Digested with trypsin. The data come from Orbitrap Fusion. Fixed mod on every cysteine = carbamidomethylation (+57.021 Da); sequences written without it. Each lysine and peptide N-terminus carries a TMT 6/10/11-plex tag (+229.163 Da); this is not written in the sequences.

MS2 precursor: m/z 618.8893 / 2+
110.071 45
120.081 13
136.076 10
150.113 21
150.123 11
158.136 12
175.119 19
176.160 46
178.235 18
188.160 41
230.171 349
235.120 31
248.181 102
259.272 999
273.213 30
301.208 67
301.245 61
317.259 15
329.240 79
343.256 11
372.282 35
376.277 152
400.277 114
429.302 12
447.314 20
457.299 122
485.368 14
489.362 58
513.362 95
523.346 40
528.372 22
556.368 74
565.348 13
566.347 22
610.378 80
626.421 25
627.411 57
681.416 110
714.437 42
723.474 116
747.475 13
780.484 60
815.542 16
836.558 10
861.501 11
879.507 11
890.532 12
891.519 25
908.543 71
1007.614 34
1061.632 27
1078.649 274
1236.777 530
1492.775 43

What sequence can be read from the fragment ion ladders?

Converting the precursor at m/z 618.8893 (2+) to neutral mass gives 1235.764 Da.

y series | from C-terminus | start H2O + H+ (19.018):
y1 376.277: +357.259 = K(+229.16)
y2 523.346: +147.069 = F
y3 610.378: +87.032 = S
y4 681.416: +71.038 = A
y5 780.484: +99.068 = V
y6 908.543: +128.059 = Q
Difference between MH+ and the last y ion: 328.23 = V with the terminal +229.16

In the b series, reading runs from the N-terminus and begins at a proton (1.007):
b1 329.240: +328.233 = V with the terminal +229.16
b2 457.299: +128.059 = Q
b3 556.368: +99.069 = V
b4 627.411: +71.043 = A
b5 714.437: +87.026 = S
b6 861.501: +147.064 = F
MH+ minus water minus the last b ion: 357.26 = K(+229.16)

Match: VQVASFK, calculated mass 1235.764 Da.

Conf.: almost certain
Ion assignments:
ion	m/z
y1	376.277
y2	523.346
y3	610.378
y4	681.416
y5	780.484
y6	908.543
b1	329.240
b2	457.299
b3	556.368
b4	627.411
b5	714.437
b6	861.501
y6-H2O	890.532
y6-NH3	891.519
a1	301.245
a2	429.302
a3	528.372
parent	1236.777
imm F	120.081
whole tag	230.171
Probable co-eluting peptide: AVLPHLK (2+), giving b2 400.277, y2 489.362, b3 513.362, y3 626.421, y4 723.474, b5 747.475, y5 836.558